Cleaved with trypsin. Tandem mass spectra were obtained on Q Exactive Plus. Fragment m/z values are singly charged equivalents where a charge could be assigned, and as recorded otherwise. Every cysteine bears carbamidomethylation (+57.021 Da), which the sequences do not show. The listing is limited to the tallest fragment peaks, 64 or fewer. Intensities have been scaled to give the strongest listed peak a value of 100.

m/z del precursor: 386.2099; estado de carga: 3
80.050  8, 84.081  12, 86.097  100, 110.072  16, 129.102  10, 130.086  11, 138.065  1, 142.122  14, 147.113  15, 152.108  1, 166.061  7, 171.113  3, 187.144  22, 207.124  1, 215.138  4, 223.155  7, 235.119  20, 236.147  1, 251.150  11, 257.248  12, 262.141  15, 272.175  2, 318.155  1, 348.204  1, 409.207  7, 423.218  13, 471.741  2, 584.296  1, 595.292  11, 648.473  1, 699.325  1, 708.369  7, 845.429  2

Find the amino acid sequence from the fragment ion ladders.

Since the precursor at m/z 386.2099 has charge 3+, its neutral mass is 1155.608 Da.

We read the y series from the C-terminus, starting from water plus a proton (19.018):
y1 147.113: +128.095 = K
y2 262.141: +115.028 = D
y3 409.207: +147.066 = F
y4 595.292: +186.085 = W
y5 708.369: +113.077 = L/I
y6 845.429: +137.060 = H
Step from the last y ion to MH+: 311.19 = residues not identified by this step

Combined: {311.19}HLWFDK. These steps give only the mass of each gap. Read L as L or I.

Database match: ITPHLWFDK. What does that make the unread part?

- ITP: calculated 311.185, observed 311.19
Its calculated mass is 1155.608 Da, and the precursor gives 1155.608.

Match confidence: confident
Peak assignments: y1 (147.113), y2 (262.141), y3 (409.207), y4 (595.292), y5 (708.369), y6 (845.429), y6 2+ (423.218), y7 2+ (471.741), b2 (215.138), y1-H2O (129.102), y1-NH3 (130.086), a2 (187.144), int. PH-CO (207.124), int. HL-CO (223.155), int. PH (235.119), int. HL (251.150), int. PHL (348.204), int. HLWF (584.296), imm K-NH3 (84.081), imm L/I (86.097), imm H (110.072)